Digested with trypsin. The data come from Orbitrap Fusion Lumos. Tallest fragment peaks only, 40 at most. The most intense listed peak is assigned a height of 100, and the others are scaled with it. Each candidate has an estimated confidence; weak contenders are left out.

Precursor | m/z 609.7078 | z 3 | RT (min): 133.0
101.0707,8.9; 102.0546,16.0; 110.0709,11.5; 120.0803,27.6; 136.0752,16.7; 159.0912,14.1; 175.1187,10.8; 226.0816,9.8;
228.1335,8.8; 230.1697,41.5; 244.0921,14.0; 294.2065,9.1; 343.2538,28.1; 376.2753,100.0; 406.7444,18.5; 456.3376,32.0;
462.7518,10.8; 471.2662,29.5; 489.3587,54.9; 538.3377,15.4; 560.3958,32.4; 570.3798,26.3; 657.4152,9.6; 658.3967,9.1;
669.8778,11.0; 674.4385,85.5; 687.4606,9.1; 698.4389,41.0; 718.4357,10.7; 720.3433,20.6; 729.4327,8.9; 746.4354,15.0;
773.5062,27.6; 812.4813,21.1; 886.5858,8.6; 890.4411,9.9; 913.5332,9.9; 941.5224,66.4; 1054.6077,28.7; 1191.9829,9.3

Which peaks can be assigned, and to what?
101.0707 is immonium Q, 102.0546 is immonium E, 226.0816 is int NE-H2O, 228.1335 is int LN, 230.1697 is whole tag, 244.0921 is int NE, 343.2538 is b1, 376.2753 is y1, 456.3376 is b2, 489.3587 is y2, 560.3958 is y3, 570.3798 is b3, 657.4152 is y4-NH3, 674.4385 is y4, 698.4389 is b4, 773.5062 is y5, 812.4813 is b5, 886.5858 is y6, 913.5332 is a6, 941.5224 is b6, 1054.6077 is b7

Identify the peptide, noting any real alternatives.
[TMT6plex]-ILNQNELVNALK[TMT6plex] (0.99)

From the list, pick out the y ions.
y1, y2, y3, y4, y5 and y6.